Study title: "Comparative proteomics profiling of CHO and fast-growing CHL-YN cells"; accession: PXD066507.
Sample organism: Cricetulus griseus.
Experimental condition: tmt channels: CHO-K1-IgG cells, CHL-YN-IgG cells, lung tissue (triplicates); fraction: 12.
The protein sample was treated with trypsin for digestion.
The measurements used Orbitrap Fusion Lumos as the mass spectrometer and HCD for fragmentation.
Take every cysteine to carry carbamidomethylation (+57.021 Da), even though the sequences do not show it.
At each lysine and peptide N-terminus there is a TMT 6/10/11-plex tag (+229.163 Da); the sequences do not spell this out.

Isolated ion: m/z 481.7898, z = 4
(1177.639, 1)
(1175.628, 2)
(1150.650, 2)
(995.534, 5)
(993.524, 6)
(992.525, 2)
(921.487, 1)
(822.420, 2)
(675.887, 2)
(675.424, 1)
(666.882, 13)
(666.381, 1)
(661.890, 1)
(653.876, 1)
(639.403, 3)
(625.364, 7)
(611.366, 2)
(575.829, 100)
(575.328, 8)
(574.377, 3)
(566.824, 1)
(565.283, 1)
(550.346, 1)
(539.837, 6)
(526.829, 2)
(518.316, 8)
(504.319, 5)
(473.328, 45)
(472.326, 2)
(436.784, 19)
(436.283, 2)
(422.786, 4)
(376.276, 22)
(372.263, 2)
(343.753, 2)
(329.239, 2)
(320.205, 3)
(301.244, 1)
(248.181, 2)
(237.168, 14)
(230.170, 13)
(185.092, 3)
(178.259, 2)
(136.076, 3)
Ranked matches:
#1 VKGEYDVTTPK, 0.99
Modified residues: only the fixed ones
Monoisotopic mass: 1923.1286 Da
Mass error: +0.8 ppm
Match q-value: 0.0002
Precursor neutral mass: 1923.130 Da
Assignments:
575.829  b6^2
473.328  y2
376.276  y1
436.784  b4^2
237.168  y2^2
666.882  b8-18^2
230.170  whole tag
518.316  b5^2
625.364  b7^2
574.377  y3
136.076  imm Y
343.753  b2^2
1150.650  b6
372.263  b3^2
675.887  b8^2
329.239  b1
675.424  y4
566.824  b6-18^2
301.244  a1